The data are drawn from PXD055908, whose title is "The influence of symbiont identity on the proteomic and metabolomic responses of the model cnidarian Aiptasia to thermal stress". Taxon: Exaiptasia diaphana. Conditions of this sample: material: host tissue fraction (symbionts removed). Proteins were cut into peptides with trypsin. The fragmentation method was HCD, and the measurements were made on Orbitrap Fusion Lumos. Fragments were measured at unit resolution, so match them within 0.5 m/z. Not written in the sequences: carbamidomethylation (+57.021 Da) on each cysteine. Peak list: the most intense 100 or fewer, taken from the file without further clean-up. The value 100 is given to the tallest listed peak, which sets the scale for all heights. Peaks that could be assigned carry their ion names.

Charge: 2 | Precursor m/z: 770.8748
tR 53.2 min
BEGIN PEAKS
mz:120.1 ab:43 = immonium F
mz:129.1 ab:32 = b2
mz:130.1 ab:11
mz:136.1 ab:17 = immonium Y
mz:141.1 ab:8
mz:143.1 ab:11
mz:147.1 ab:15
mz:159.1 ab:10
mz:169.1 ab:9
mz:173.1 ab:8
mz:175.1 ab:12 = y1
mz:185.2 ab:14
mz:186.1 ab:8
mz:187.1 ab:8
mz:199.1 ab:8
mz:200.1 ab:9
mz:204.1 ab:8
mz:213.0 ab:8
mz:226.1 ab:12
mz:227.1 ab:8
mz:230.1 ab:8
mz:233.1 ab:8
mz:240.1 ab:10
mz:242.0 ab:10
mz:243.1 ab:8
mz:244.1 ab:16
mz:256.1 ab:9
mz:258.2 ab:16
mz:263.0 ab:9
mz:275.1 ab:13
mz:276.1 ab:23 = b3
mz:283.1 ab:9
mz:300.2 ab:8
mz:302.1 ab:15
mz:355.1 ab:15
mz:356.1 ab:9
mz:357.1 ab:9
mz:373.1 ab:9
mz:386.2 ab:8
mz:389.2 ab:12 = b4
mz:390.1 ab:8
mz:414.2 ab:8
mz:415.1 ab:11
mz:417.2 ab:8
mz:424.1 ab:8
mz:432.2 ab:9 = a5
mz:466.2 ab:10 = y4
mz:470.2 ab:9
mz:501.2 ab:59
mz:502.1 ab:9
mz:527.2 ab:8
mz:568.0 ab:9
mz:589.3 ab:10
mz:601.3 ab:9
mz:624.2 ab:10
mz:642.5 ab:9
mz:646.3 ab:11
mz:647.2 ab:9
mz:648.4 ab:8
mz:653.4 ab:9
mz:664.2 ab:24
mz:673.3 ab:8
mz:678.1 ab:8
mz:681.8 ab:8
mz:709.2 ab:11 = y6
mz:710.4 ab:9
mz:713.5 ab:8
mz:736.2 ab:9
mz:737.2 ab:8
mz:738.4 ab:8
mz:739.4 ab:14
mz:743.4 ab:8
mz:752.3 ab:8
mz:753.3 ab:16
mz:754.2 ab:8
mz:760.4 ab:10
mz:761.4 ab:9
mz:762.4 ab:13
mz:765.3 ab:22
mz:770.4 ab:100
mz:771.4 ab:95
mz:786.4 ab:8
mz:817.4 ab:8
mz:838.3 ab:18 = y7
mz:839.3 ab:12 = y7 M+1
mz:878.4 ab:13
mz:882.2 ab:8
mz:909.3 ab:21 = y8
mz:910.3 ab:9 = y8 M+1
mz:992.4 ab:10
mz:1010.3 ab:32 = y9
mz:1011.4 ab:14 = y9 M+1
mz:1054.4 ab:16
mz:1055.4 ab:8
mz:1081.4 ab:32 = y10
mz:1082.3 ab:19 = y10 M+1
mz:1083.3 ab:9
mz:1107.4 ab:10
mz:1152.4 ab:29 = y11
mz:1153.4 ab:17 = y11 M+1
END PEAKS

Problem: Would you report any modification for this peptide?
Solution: Nope.

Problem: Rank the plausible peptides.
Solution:
  AGFLAATAENEGYAR: confident, 99%

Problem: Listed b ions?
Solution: b2, b3 and b4.